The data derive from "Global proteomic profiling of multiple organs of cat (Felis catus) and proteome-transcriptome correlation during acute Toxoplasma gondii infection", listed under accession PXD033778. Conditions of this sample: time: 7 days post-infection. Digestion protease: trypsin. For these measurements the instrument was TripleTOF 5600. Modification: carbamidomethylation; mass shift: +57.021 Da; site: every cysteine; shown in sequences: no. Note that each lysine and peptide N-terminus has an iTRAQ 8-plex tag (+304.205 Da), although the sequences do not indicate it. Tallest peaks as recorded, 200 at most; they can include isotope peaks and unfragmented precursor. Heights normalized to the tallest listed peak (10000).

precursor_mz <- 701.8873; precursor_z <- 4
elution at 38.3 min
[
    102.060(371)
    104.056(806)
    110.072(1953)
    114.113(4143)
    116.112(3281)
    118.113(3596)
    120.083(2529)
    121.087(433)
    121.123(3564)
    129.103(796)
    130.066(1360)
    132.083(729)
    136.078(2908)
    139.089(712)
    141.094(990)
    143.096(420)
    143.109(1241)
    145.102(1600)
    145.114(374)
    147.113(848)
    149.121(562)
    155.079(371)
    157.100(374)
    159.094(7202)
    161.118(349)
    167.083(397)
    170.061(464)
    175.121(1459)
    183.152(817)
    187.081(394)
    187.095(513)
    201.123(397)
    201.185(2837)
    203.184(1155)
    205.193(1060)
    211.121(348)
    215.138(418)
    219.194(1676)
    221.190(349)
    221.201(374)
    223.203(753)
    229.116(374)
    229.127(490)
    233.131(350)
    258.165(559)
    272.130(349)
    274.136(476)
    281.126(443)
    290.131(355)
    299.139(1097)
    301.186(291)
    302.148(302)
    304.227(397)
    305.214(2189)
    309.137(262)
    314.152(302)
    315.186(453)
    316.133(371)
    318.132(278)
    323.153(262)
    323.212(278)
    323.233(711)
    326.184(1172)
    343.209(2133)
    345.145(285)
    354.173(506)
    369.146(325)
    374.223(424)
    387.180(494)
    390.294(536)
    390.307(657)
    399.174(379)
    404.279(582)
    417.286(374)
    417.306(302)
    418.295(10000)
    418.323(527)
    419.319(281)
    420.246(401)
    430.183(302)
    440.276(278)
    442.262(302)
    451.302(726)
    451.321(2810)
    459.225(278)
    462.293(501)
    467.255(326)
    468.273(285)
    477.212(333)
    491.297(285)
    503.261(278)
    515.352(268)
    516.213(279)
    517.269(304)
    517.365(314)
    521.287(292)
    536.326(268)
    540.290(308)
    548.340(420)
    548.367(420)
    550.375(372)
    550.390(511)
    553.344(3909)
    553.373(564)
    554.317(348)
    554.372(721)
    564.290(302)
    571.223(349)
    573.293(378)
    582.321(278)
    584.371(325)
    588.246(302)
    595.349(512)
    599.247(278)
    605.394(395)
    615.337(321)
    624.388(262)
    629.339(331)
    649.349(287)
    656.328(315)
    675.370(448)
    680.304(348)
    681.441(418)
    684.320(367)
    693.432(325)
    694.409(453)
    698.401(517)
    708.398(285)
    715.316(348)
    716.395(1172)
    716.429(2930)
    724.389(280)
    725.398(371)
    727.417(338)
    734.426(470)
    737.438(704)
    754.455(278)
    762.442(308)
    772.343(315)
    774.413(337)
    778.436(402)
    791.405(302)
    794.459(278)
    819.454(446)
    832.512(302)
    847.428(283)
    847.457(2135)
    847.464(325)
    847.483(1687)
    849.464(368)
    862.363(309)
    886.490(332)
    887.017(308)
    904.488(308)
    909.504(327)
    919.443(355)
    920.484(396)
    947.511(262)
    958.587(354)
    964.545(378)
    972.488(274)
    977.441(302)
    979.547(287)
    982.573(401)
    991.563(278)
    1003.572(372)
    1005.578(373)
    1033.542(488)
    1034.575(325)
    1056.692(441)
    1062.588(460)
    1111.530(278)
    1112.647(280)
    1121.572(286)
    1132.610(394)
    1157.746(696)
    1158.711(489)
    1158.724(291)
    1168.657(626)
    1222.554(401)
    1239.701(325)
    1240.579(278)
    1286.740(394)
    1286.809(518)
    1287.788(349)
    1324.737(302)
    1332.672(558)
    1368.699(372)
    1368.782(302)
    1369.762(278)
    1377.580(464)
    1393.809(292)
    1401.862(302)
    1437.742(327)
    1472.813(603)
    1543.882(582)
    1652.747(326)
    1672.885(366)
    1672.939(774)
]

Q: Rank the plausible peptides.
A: IPSNMWVEAWETAKPIPAR
Confidence: 99%

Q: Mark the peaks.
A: {"104.056": "Imm-M", "114.113": "tag reporter", "116.112": "tag reporter", "118.113": "tag reporter", "159.094": "Imm-W", "175.121": "y1", "229.127": "y2-NH3", "305.214": "cleaved tag", "326.184": "y3-NH3", "343.209": "y3", "390.307": "a1", "418.295": "b1", "515.352": "b2", "536.326": "y5-NH3", "553.344": "y5", "584.371": "b3-H2O", "605.394": "internal TAK", "698.401": "b4-H2O", "716.429": "b4", "847.457": "b5", "886.490": "y13^2", "979.547": "y14^2", "1033.542": "b6", "1056.692": "y7", "1132.610": "b7", "1157.746": "y8", "1332.672": "b9", "1543.882": "y11", "1672.939": "y12"}

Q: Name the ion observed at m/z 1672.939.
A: That peak, m/z 1672.939, is y12: the last 12 residues (EAWETAKPIPAR), charge 1+.